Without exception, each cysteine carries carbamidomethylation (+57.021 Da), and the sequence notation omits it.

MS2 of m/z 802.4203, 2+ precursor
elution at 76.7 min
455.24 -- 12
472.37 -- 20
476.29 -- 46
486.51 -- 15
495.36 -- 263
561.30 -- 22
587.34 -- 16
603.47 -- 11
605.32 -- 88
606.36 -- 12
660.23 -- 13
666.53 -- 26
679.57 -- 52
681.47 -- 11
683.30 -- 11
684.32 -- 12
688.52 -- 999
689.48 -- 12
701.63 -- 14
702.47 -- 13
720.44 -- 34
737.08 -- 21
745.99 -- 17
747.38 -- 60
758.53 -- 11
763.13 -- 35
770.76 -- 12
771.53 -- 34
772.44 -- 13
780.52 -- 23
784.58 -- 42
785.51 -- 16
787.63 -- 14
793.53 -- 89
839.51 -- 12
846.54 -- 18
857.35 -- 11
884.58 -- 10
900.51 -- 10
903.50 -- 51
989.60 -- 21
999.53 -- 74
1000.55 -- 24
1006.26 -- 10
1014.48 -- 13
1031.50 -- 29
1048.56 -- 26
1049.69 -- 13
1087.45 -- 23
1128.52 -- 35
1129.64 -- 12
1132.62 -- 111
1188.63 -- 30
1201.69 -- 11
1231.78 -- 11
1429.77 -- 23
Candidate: IDGITDLRDETSLR
Chance of being right: 0.99
Error: +2.9 ppm
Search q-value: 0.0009
Neutral mass: 1602.826 Da
Order not fixed by the main ion series: I1-D2, G3-D6, L7-R8, T11-L13
Annotated peaks: 472.37 is a5 | 476.29 is y4 | 495.36 is y8++ | 605.32 is y5 | 606.36 is y5 isotope | 688.52 is y12++ | 720.44 is y6 | 737.08 is y13-H2O++ | 793.53 is prec-H2O++ | 989.60 is y8 | 999.53 is b9 | 1000.55 is b9 isotope | 1087.45 is y9-NH3 | 1128.52 is b10 | 1129.64 is b10 isotope | 1188.63 is y10-NH3 | 1429.77 is b13

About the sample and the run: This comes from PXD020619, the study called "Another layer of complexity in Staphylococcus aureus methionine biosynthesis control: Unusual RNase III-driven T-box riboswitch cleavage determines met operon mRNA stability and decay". Organism(s): Staphylococcus aureus subsp. aureus str. Newman. Recorded for this sample: strain: Newman; material: cells; medium: chemically defined medium without methionine; treatment: methionine addition after methionine deprivation; dose: 10 mM methionine; time: 240 min after methionine addition; method: Orbitrap Elite, label-free. The protease used was trypsin. Fragmentation was done with CID. Fragment tolerance: 0.5 m/z.